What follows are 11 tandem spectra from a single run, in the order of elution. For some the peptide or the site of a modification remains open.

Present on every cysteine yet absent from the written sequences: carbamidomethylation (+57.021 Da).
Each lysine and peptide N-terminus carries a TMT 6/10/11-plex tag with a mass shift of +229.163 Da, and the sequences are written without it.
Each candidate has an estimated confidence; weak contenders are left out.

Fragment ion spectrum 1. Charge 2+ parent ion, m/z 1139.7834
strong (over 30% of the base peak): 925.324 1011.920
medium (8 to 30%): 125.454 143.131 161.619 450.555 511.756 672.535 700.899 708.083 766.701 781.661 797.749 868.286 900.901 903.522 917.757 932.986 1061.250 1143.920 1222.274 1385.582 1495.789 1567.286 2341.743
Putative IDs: no peptide assigned

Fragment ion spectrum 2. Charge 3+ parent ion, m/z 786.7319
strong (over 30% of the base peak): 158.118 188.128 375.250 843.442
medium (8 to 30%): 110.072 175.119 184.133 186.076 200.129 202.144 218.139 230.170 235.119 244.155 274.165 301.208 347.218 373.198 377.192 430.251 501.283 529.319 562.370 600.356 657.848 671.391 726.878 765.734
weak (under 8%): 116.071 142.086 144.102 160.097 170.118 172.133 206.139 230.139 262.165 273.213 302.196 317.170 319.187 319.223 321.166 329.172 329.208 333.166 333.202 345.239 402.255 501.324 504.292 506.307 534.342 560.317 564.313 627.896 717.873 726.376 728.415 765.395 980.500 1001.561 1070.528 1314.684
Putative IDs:
* AEVAAGDHPTDAEM[Oxidation]KGER, confident, 99%
Precursor error: +2.2 ppm
Bonds covered: 9 of 17
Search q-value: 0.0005
Protein match: Peptidyl-prolyl cis-trans isomerase FKBP4 (Fkbp4, P30416)
Residues: 427-444
Organism: Mus musculus
Interpreted peaks: 843.442 (b7), 110.072 (imm. H), 430.251 (b2), 230.170 (cleaved tag), 600.356 (b4), 765.734 (precursor-64^3 isotope), 529.319 (b3), 175.119 (y1), 301.208 (b1), 671.391 (b5), 273.213 (a1), 1314.684 (y10-64), 1001.561 (y7-64), 765.395 (precursor-64^3), 402.255 (a2), 980.500 (b8), 728.415 (b6), 501.324 (a3)

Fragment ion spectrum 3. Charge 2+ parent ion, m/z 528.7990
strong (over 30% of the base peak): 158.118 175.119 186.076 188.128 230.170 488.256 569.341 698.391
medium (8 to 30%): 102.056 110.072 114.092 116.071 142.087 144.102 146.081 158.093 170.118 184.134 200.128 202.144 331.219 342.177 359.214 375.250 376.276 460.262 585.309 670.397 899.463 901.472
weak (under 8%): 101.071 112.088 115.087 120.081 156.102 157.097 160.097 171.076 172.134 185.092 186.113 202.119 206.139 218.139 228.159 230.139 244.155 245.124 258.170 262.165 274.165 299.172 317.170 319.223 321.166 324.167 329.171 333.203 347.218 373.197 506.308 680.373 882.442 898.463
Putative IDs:
* EEPLPSR, tentative, 45%
Interpreted peaks: 175.119 (y1), 488.256 (b2), 569.341 (y5), 230.170 (cleaved tag), 698.391 (b4), 342.177 (y3-17), 359.214 (b1), 585.309 (b3), 670.397 (a4), 331.219 (a1), 460.262 (a2), 158.093 (y1-17), 102.056 (imm. E), 112.088 (imm. R-17), 245.124 (y2-17)

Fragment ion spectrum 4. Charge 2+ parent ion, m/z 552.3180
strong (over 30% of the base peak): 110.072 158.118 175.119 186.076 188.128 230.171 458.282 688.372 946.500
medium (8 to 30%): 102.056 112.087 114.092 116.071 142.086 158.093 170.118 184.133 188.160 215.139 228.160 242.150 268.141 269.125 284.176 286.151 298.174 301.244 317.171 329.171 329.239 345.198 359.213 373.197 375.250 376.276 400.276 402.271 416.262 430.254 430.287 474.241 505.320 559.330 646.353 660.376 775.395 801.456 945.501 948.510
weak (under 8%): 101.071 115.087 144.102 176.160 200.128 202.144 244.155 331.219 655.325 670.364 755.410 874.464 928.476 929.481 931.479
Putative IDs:
* VETEIQR, fairly confident, 85%
* VETELQR, doubtful, 15%
Precursor error: +2.6 ppm
Bonds covered: 6 of 6
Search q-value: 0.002
Interpreted peaks (best match): 230.171 (cleaved tag), 175.119 (y1), 688.372 (b4), 458.282 (b2), 329.239 (b1), 416.262 (y3), 301.244 (a1), 102.056 (imm. E), 646.353 (y5), 559.330 (b3), 801.456 (b5), 158.093 (y1-17), 286.151 (y2-17), 660.376 (a4), 112.087 (imm. R-17), 775.395 (y6), 430.287 (a2), 670.364 (b4-18), 101.071 (imm. Q)

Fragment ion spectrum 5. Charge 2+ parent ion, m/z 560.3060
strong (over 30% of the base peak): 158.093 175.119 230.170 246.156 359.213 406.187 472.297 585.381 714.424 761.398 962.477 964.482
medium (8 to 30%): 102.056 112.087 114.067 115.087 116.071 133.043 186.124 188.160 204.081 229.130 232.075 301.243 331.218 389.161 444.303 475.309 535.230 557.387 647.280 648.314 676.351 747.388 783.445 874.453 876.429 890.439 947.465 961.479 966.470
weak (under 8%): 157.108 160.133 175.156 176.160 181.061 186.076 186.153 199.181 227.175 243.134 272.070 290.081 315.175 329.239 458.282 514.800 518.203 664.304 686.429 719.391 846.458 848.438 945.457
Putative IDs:
* ELIECAR, confident, 99%
Precursor error: +1.6 ppm
Bonds covered: 6 of 6
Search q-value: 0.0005
Interpreted peaks: 175.119 (y1), 472.297 (b2), 230.170 (cleaved tag), 359.213 (b1), 585.381 (b3), 246.156 (y2), 714.424 (b4), 158.093 (y1-17), 406.187 (y3), 761.398 (y6), 331.218 (a1), 229.130 (y2-17), 133.043 (imm. C(cam)), 112.087 (imm. R-17), 874.453 (b5), 444.303 (a2), 389.161 (y3-17), 204.081 (internal CA-28), 102.056 (imm. E), 535.230 (y4), 232.075 (internal CA), 648.314 (y5), 557.387 (a3), 846.458 (a5), 686.429 (a4), 290.081 (internal EC), 518.203 (y4-17), 157.108 (y1-18), 272.070 (internal EC-18), 199.181 (internal LI-28), 243.134 (internal IE), 227.175 (internal LI)

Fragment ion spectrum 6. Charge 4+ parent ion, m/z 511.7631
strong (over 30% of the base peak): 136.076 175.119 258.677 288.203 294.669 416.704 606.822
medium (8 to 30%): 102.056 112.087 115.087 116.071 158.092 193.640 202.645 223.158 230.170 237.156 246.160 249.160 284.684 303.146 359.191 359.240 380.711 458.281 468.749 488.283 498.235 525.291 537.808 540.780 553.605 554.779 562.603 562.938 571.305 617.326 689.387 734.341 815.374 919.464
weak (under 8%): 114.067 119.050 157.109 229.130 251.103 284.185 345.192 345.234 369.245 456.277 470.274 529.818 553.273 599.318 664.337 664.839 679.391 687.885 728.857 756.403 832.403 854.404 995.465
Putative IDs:
* RSDEDYLYREELAR, confident, 99%
Precursor error: +0.4 ppm
Bonds covered: 11 of 13
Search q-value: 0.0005
Protein match: NADPH--cytochrome P450 reductase (Por, P37040)
Residues: 568-581
Organism: Mus musculus
Interpreted peaks: 416.704 (b5^2), 175.119 (y1), 294.669 (b3^2), 136.076 (imm. Y), 606.822 (y9^2), 158.092 (y1-17), 498.235 (b6^2), 571.305 (b3-17), 112.087 (imm. R-17), 230.170 (cleaved tag), 359.240 (y3), 617.326 (y5), 468.749 (y7^2), 102.056 (imm. E), 525.291 (y8^2), 554.779 (b7^2), 562.938 (b11^3 isotope), 488.283 (y4), 193.640 (b1^2), 919.464 (y7-17), 562.603 (b11^3), 359.191 (b4^2), 815.374 (b5-17), 237.156 (b2^2), 664.839 (y10^2 isotope), 728.857 (y11^2), 756.403 (y6-17), 832.403 (b5), 229.130 (y2-17), 599.318 (y5-18), 995.465 (b6), 470.274 (y4-18), 456.277 (b2-17), 157.109 (y1-18), 664.337 (y10^2)

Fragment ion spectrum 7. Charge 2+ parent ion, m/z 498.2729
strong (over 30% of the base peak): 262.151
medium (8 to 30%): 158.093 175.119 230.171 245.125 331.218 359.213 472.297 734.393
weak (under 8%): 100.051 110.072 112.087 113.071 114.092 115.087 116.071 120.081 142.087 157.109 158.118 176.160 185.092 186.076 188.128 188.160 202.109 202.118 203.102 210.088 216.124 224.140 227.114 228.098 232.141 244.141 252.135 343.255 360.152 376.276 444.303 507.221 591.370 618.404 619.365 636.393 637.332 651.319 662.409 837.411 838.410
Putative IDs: none found

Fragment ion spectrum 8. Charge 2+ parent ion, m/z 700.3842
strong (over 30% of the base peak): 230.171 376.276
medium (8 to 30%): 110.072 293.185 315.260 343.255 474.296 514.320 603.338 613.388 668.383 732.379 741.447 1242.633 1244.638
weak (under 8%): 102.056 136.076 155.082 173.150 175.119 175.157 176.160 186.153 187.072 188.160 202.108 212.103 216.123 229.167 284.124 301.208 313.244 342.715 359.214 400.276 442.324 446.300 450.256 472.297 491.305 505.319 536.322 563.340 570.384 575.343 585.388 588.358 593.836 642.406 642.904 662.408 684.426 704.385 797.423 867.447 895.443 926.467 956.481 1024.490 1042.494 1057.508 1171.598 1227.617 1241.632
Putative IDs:
* LMEEYEK, confident, 99%
Precursor error: +4.9 ppm
Bonds covered: 6 of 6
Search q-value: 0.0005
Protein match: Alpha-actinin-3 (Actn3, O88990)
Residues: 288-294
Organism: Mus musculus
Interpreted peaks: 230.171 (cleaved tag), 376.276 (y1), 343.255 (b1), 315.260 (a1), 732.379 (b4), 603.338 (b3), 668.383 (y3), 474.296 (b2), 505.319 (y2), 1057.508 (y6), 1024.490 (b6), 797.423 (y4), 926.467 (y5), 895.443 (b5), 136.076 (imm. Y), 575.343 (a3), 704.385 (a4), 446.300 (a2), 102.056 (imm. E), 867.447 (a5)

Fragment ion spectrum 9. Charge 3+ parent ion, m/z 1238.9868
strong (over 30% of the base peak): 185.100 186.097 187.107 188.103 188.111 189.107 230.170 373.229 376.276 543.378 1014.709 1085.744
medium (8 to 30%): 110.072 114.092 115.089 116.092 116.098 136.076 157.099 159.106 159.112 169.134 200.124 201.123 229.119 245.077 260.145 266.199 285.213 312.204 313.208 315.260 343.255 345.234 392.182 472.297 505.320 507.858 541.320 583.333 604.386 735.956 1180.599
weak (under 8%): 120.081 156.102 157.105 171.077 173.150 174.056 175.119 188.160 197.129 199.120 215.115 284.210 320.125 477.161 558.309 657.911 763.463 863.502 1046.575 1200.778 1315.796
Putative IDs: no confident match

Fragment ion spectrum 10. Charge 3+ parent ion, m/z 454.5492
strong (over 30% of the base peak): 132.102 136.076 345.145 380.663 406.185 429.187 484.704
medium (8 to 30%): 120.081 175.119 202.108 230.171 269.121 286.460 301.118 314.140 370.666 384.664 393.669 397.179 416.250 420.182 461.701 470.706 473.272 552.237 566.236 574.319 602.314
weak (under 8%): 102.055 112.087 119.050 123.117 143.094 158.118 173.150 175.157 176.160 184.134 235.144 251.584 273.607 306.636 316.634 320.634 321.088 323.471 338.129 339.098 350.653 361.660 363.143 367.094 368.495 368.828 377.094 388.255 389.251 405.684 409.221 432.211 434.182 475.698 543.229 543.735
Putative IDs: none found

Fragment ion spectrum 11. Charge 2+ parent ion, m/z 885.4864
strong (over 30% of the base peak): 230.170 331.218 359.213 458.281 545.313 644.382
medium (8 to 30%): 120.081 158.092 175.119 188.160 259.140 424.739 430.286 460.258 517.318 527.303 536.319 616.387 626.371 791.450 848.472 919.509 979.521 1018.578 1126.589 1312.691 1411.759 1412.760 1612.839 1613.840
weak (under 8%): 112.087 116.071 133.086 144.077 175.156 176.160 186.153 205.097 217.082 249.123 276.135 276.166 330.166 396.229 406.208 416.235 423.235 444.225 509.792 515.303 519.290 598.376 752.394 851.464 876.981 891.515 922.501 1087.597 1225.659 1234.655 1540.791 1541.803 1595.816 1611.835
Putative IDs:
* EVSVFGAVSELFTR, confident, 99%
Precursor error: +1.1 ppm
Bonds covered: 12 of 13
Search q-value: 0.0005
Protein match: Hydroxymethylglutaryl-CoA lyase, mitochondrial (Hmgcl, P38060)
Residues: 123-136
Organism: Mus musculus
Interpreted peaks: 359.213 (b1), 230.170 (cleaved tag), 545.313 (b3), 331.218 (a1), 458.281 (b2), 644.382 (b4), 175.119 (y1), 919.509 (b7), 536.319 (y4), 848.472 (b6), 430.286 (a2), 120.081 (imm. F), 1126.589 (y10), 1312.691 (y12), 979.521 (y9), 527.303 (b3-18), 791.450 (b5), 1412.760 (y13 isotope), 626.371 (b4-18), 1411.759 (y13), 616.387 (a4), 158.092 (y1-17), 259.140 (y2-17), 1018.578 (b8), 517.318 (a3), 406.208 (y3-17), 1225.659 (y11), 217.082 (internal SE), 752.394 (y6), 276.166 (y2), 330.166 (internal SEL), 851.464 (y7), 423.235 (y3), 112.087 (imm. R-17), 1234.655 (b10), 922.501 (y8), 249.123 (internal FT), 276.135 (internal FGA), 891.515 (a7), 1087.597 (b9-18), 519.290 (y4-17), 205.097 (internal FG)

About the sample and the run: Species sampled: Mus musculus. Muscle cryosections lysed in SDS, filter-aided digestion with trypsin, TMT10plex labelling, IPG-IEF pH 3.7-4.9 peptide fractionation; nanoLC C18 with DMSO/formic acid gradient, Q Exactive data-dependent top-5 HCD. Sample details: strain: C57BL/6 background; material: tibialis anterior muscle; health: mixed: healthy and Duchenne muscular dystrophy models; multiplexed genotypes: wild type, mdx, mdx52 (3 mice each); fraction: IEF fraction 45. For digestion, trypsin was used. Measured on Q Exactive (HCD).